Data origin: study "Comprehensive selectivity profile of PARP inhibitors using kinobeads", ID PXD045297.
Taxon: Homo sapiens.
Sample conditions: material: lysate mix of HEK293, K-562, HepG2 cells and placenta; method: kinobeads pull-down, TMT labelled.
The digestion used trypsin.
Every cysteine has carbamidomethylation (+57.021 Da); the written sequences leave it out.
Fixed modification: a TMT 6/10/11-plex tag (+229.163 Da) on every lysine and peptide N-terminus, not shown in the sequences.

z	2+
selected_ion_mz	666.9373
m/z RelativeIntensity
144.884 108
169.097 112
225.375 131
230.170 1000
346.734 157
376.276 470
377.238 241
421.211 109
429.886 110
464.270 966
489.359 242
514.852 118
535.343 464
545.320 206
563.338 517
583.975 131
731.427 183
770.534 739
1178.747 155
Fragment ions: 376.28 is y1+ +K | 489.36 is y2+ +L | 770.53 is y5+ +PAI | 377.24 is b1+ +F | 464.27 is b2+ +S | 563.34 is b3+ +V | 731.43 is b5+ +PA | 535.34 is a3+ | 169.10 is internal PA | 230.17 is intact tag
Top hit: FSVPAILK [99%]
Modified residues: only the fixed ones
Formula: C59[13C]8H111N11[15N]2O14
Explained intensity: 80%
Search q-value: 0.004
Protein match: Ribosyldihydronicotinamide dehydrogenase [quinone] (NQO2, P16083)
Taxon: Homo sapiens
Observed mass: 1331.860 Da
Peptide ends: one end was not made by the enzyme
Residues whose order the peaks leave open: P4-A5